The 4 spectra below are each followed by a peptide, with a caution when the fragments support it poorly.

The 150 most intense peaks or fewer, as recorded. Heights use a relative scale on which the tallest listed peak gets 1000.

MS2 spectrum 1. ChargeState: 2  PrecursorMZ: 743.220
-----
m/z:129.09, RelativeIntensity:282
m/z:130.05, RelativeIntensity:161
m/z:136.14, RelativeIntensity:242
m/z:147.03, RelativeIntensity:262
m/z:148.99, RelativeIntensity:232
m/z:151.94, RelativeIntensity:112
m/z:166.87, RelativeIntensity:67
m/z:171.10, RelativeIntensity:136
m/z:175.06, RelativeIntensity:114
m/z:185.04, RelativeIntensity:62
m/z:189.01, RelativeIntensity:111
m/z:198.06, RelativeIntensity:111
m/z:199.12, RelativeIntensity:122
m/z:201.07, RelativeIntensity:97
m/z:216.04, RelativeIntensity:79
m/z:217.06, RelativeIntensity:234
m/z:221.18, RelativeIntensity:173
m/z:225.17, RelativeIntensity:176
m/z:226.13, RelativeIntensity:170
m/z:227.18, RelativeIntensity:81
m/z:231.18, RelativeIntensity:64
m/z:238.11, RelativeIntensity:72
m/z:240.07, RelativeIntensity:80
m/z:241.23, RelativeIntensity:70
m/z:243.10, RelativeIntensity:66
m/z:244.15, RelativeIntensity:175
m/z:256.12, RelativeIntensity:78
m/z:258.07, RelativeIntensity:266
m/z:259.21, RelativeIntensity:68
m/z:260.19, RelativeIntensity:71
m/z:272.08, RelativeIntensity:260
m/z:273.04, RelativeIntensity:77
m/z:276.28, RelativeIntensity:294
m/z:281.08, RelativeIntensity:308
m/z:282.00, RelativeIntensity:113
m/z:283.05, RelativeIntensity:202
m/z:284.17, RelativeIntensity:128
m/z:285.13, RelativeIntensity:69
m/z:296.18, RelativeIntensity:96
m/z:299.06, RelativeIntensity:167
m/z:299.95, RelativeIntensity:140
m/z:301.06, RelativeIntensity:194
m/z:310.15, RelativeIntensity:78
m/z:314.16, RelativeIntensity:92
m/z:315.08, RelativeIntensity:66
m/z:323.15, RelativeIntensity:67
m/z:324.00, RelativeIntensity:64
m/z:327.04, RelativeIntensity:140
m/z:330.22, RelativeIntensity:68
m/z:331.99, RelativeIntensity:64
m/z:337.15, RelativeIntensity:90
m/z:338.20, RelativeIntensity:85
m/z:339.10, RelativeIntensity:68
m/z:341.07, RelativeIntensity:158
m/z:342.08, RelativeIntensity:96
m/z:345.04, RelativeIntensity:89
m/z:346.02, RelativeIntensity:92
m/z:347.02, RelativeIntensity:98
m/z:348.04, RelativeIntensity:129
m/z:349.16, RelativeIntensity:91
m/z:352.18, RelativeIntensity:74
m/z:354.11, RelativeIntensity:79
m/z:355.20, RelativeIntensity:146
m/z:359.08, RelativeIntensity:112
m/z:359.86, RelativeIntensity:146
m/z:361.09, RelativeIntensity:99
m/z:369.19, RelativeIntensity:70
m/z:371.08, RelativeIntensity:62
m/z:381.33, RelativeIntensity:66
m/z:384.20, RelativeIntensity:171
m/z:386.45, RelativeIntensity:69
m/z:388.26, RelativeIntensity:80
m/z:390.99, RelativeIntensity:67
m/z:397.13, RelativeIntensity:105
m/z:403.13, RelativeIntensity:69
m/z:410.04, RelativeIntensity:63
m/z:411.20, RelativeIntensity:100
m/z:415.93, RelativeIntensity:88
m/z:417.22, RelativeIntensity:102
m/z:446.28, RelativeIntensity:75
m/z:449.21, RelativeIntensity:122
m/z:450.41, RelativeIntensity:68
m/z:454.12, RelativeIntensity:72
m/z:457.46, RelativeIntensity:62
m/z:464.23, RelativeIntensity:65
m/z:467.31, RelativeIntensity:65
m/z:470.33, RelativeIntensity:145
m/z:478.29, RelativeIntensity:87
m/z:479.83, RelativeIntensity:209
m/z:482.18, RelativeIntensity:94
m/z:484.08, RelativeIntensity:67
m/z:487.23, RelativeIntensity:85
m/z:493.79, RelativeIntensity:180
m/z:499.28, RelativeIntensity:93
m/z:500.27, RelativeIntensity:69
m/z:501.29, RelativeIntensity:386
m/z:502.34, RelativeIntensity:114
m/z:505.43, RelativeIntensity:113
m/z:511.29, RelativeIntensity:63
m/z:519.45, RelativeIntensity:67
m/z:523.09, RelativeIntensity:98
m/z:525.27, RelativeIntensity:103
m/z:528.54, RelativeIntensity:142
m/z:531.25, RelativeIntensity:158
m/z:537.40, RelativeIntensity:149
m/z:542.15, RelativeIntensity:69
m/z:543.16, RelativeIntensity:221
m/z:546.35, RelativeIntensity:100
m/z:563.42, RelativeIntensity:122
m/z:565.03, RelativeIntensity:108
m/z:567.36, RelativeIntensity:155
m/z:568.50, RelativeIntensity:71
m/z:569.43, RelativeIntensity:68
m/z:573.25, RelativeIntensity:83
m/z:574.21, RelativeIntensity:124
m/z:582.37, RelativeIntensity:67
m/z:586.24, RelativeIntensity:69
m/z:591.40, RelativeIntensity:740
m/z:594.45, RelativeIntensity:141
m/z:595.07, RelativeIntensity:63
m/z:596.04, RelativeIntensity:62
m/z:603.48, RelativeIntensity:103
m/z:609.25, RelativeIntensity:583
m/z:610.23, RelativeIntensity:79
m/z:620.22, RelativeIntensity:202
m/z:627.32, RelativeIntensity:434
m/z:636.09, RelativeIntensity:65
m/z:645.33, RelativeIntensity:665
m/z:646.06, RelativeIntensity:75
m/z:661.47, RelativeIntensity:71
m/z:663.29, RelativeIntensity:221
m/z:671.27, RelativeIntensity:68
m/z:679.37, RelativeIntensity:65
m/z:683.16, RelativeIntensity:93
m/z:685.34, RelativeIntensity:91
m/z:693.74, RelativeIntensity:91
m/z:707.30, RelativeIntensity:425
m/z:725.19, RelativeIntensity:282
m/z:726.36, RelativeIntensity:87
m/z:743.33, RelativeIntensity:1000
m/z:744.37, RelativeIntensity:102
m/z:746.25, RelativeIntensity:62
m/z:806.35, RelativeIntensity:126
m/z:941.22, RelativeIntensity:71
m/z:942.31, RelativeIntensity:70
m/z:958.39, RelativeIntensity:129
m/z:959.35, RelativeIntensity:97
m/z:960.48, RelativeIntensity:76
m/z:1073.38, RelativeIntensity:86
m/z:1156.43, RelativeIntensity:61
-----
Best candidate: unknown

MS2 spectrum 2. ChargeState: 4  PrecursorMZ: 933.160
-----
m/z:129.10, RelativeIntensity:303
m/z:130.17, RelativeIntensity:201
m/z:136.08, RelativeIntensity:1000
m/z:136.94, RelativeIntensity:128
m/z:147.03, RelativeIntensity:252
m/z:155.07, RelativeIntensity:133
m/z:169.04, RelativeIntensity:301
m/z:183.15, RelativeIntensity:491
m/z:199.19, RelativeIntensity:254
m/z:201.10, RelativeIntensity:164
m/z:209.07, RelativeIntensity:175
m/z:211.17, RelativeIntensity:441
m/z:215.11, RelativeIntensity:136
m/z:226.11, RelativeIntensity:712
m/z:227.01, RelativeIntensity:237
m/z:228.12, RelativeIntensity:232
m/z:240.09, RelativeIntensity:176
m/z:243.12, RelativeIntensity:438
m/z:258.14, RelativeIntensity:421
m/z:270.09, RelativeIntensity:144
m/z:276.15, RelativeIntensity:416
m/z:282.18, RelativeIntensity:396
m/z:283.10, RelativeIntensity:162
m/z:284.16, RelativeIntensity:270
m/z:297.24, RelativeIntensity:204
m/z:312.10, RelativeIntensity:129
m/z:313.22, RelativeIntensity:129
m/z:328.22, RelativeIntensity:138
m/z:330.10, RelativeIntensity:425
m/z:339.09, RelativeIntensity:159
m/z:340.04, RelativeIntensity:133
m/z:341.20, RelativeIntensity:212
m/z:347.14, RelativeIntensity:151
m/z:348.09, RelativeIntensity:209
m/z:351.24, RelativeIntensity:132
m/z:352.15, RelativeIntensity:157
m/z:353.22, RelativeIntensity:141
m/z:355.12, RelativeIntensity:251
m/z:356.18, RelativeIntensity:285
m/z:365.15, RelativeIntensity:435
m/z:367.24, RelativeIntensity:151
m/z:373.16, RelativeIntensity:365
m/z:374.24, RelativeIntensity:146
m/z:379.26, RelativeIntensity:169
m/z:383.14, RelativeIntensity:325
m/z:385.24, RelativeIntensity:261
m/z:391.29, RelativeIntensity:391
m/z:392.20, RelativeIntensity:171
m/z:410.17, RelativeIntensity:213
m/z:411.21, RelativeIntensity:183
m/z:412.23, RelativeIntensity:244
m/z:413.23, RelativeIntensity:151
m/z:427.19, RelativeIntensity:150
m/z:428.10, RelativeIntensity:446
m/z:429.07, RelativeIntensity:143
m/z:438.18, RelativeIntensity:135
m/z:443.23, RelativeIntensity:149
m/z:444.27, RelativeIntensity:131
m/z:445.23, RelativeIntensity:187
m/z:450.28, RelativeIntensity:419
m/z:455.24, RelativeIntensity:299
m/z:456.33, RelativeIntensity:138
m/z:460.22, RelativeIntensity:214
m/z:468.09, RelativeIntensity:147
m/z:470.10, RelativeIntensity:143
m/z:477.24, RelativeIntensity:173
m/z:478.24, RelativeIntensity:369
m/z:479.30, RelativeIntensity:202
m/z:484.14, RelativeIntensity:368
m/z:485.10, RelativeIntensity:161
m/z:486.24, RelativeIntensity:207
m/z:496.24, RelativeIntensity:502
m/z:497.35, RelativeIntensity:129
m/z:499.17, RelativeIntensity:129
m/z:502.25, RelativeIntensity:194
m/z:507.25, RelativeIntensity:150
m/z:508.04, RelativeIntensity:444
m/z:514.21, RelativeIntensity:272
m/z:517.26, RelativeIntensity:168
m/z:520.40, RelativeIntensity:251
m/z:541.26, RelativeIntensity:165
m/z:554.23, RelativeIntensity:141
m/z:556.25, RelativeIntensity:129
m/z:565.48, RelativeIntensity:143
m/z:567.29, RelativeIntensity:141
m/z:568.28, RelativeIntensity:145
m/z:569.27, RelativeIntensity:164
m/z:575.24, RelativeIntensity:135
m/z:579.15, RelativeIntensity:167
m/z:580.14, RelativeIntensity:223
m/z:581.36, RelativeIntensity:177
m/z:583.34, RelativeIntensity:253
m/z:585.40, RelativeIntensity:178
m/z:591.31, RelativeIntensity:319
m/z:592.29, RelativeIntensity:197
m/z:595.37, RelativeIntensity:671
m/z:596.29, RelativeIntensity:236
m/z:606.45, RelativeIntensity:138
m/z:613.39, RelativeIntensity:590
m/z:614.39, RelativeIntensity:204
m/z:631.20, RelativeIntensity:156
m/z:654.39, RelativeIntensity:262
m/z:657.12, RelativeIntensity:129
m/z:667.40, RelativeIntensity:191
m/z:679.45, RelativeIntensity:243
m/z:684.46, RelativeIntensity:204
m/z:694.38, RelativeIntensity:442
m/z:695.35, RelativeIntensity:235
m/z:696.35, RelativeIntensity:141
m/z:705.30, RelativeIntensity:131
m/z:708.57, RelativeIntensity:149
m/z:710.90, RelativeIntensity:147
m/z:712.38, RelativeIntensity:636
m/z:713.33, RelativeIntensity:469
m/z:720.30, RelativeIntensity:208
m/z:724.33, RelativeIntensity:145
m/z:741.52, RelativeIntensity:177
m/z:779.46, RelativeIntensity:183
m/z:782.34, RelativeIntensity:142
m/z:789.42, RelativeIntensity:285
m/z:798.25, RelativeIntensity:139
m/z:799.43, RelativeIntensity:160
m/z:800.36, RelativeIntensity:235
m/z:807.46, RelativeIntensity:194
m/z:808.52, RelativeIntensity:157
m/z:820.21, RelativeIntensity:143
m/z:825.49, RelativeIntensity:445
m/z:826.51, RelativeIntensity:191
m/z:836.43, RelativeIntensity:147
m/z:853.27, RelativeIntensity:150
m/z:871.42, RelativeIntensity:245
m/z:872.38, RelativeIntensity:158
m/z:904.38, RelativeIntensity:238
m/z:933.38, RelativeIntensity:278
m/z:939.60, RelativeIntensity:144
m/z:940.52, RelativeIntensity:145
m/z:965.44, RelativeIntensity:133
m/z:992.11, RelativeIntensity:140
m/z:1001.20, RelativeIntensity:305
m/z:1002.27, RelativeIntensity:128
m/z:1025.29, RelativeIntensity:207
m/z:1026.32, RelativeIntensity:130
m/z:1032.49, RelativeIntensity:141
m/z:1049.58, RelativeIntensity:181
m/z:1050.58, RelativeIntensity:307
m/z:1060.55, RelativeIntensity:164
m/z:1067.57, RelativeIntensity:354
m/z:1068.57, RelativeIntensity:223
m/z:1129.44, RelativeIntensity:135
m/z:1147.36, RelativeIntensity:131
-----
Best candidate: EPSSLVVINQPAPIAPQFSGPGEASSS[Phospho]DS[Phospho]EAEDEK (0.25); else EPSSLVVINQPAPIAPQFS[Phospho]GPGEASS[Phospho]SDSEAEDEK (0.20); else EPSSLVVINQPAPIAPQFS[Phospho]GPGEAS[Phospho]SSDSEAEDEK (0.15); else EPSSLVVINQPAPIAPQFSGPGEAS[Phospho]S[Phospho]SDSEAEDEK (0.10)
Labelled peaks (top candidate): 129.10: y1-18; 147.03: y1; 209.07: b2-18; 276.15: y2; 383.14: b4-18; 391.29: y3; 496.24: b5-18; 497.35: b5-18+i; 514.21: b5; 591.31: y5; 613.39: b6; 614.39: b6+i; 694.38: b7-18; 695.35: b7-18+i; 712.38: b7; 720.30: y6; 807.46: b8-18 or b16^2; 825.49: b8; 826.51: b8+i; 904.38: y8-98; 939.60: b9; 1049.58: b10-18; 1067.57: b10; 1068.57: b10+i

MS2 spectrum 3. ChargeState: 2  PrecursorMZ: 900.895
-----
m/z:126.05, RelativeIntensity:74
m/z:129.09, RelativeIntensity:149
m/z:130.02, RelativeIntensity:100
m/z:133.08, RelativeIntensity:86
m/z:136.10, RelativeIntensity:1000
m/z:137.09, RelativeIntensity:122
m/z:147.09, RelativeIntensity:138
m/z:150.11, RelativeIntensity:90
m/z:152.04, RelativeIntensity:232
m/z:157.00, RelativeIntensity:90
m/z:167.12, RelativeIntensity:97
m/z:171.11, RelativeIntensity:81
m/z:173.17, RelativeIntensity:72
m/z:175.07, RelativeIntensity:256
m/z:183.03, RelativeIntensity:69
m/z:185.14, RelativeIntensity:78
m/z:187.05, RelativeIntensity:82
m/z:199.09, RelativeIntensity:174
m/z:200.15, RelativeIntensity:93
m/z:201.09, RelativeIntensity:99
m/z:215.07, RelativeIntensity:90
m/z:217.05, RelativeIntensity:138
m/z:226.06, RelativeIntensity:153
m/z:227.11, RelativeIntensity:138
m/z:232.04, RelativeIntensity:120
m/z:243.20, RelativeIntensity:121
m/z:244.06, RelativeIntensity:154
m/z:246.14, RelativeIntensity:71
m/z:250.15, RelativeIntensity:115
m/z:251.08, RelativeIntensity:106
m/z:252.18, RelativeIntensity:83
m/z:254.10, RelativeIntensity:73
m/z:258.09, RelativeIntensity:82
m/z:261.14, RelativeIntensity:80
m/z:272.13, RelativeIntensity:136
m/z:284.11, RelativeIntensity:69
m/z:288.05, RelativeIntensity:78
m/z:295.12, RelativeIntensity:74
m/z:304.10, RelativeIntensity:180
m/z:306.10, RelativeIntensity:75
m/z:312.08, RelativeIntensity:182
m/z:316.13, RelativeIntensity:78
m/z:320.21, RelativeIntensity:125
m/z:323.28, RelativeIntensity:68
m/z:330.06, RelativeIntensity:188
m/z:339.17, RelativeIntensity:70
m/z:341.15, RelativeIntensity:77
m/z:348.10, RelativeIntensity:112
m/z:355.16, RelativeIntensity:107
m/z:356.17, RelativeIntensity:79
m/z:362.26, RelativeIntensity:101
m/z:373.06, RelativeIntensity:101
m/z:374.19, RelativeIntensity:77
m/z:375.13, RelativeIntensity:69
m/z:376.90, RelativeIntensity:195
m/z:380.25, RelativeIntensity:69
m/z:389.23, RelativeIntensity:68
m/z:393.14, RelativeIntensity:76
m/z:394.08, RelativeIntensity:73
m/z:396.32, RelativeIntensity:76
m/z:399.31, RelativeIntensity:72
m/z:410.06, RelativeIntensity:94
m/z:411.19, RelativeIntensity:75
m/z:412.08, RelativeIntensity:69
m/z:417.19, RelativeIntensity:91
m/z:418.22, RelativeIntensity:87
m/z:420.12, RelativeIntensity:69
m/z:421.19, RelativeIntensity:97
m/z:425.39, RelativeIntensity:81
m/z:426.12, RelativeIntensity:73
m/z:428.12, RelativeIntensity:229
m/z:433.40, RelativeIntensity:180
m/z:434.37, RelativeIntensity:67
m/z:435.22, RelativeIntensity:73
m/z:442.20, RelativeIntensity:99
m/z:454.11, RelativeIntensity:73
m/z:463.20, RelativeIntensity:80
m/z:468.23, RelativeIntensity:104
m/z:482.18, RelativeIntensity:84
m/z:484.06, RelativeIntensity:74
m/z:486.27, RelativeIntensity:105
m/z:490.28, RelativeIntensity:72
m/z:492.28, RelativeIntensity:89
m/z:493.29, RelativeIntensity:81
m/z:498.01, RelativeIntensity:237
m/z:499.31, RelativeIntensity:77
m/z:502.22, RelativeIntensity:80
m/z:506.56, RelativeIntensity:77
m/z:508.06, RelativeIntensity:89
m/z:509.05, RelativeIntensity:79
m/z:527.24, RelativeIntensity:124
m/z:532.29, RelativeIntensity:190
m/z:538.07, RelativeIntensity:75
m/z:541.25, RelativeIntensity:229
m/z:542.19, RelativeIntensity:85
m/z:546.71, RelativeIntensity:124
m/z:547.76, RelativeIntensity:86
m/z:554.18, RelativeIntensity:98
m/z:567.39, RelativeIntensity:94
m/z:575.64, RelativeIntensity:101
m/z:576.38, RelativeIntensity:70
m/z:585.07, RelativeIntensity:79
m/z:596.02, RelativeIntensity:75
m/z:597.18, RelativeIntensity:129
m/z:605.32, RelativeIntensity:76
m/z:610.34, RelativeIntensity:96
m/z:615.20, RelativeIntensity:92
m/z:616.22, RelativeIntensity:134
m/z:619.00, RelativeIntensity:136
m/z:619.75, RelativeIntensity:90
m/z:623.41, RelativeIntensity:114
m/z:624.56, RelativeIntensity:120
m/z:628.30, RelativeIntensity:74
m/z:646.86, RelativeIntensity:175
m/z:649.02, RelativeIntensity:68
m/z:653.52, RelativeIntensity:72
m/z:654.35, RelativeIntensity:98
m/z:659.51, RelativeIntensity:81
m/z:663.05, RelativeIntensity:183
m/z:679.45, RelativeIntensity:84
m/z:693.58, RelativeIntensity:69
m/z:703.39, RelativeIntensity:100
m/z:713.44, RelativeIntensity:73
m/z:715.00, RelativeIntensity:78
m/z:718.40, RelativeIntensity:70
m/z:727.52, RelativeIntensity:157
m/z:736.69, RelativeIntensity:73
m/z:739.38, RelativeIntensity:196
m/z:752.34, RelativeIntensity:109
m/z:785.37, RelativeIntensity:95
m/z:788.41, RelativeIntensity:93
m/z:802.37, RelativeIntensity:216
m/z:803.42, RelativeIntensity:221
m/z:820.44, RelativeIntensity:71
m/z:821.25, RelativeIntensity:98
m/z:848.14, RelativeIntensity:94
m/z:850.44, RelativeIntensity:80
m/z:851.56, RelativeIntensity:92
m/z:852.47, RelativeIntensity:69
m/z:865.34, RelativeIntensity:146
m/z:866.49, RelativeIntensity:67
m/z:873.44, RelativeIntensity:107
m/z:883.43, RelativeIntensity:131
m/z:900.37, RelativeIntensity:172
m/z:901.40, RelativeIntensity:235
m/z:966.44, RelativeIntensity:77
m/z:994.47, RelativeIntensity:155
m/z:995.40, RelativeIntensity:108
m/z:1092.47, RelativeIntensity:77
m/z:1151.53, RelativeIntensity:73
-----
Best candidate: FRIS[Phospho]HELESSSSEVN (0.99)
Intensity explained: 10%
Organism: Mus musculus
Labelled peaks: 133.08: y1; 232.04: y2; 304.10: b2; 389.23: a3; 399.31: b3-18; 417.19: b3; 486.27: b4-98; 605.32: y6-17; 623.41: b5-98; 703.39: b5-18; 752.34: b6-98; 820.44: y8-18; 850.44: b6; 994.47: b8-98; 995.40: b8-98+i; 1092.47: b8

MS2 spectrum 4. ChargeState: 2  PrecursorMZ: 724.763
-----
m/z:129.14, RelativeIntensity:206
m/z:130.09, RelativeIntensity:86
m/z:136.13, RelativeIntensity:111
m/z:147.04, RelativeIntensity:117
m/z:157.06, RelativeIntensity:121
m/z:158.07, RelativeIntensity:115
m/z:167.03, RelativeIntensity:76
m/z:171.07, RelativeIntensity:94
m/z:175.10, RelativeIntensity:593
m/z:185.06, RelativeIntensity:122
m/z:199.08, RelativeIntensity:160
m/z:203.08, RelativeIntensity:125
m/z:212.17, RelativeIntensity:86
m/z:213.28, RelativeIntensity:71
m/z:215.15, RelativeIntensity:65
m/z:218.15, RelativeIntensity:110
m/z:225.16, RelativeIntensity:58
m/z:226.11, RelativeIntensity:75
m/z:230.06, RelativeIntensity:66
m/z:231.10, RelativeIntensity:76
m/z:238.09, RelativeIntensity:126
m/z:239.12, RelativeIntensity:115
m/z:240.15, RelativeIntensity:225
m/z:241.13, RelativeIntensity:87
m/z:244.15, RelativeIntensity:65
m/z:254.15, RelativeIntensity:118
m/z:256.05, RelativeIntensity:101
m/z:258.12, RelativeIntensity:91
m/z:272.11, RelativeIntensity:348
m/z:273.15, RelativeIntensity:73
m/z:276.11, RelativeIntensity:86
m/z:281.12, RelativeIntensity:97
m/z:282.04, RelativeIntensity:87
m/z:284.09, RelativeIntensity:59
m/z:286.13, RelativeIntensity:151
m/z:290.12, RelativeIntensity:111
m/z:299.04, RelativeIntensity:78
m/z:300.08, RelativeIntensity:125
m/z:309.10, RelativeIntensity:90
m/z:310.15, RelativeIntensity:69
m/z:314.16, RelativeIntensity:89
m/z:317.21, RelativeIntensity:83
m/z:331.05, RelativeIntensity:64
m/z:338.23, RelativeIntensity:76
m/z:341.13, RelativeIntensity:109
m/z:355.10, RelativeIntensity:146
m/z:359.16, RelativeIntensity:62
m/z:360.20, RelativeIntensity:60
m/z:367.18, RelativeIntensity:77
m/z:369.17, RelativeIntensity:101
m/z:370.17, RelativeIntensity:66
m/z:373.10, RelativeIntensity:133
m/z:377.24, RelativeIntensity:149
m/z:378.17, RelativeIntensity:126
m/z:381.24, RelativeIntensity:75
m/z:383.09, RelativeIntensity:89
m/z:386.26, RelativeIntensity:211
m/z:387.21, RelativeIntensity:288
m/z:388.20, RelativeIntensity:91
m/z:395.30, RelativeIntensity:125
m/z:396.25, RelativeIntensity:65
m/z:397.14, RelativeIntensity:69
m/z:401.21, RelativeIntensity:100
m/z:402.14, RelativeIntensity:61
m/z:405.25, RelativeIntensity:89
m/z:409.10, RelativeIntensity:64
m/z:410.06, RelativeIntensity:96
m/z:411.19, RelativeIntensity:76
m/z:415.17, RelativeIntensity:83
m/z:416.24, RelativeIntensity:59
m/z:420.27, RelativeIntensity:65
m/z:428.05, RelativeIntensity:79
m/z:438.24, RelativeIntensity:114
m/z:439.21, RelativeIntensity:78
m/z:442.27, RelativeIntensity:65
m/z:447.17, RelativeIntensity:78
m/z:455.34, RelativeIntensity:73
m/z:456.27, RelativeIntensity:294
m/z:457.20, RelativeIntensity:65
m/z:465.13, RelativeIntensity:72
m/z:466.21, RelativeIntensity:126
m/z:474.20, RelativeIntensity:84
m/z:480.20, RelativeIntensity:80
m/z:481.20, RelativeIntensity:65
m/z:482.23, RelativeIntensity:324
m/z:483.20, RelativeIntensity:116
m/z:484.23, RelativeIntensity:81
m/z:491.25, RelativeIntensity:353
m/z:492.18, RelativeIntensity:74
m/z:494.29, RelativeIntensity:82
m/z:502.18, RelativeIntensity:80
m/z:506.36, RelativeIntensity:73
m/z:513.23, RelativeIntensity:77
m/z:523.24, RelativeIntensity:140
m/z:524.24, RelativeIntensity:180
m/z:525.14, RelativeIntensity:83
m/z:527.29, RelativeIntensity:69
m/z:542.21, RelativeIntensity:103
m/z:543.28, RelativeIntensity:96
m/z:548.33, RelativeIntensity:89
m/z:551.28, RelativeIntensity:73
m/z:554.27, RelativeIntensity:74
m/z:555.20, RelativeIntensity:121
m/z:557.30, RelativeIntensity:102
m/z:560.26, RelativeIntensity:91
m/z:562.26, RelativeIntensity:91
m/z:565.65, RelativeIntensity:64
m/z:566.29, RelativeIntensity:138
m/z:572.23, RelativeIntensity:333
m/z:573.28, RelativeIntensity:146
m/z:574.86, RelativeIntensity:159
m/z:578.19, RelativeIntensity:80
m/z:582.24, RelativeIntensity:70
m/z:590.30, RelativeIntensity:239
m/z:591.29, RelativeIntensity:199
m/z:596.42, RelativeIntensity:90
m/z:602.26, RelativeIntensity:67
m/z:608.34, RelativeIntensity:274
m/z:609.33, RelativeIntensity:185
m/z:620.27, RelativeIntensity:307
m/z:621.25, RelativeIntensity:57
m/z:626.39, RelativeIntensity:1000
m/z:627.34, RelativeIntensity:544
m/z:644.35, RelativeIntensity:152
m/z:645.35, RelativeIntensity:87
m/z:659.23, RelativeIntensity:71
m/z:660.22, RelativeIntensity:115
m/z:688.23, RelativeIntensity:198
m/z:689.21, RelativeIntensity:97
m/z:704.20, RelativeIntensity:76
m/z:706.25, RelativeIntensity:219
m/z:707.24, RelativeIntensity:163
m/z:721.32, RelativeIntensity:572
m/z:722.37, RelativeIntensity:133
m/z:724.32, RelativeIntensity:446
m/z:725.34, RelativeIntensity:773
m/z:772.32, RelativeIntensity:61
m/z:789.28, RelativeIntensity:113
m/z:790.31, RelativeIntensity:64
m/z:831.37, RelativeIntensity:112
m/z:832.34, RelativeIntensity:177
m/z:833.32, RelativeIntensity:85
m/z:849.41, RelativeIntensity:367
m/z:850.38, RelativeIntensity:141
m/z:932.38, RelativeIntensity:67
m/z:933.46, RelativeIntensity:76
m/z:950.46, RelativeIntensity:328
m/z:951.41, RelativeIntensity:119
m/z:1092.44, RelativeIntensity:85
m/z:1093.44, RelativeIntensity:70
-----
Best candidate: SDS[Phospho]ETQTENSDR (0.95)
Intensity explained: 24%
Organism: Mus musculus
Labelled peaks: 175.10: y1 or a2; 185.06: b2-18; 203.08: b2; 272.11: b3-98; 290.12: y2; 359.16: y3-18; 377.24: y3; 401.21: b4-98; 474.20: y4-17; 491.25: y4; 492.18: y4+i; 502.18: b5-98; 582.24: b5-18; 602.26: y5-18; 620.27: y5; 621.25: y5+i; 721.32: y6; 722.37: y6+i; 831.37: y7-18; 832.34: y7-17; 833.32: y7-17+i; 849.41: y7; 850.38: y7+i; 932.38: y8-18; 933.46: y8-17; 950.46: y8; 951.41: y8+i

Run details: Organism: Mus musculus. The experiment used Orbitrap Fusion Lumos as its mass spectrometer. The fragment scans are low resolution (about ±0.5 m/z).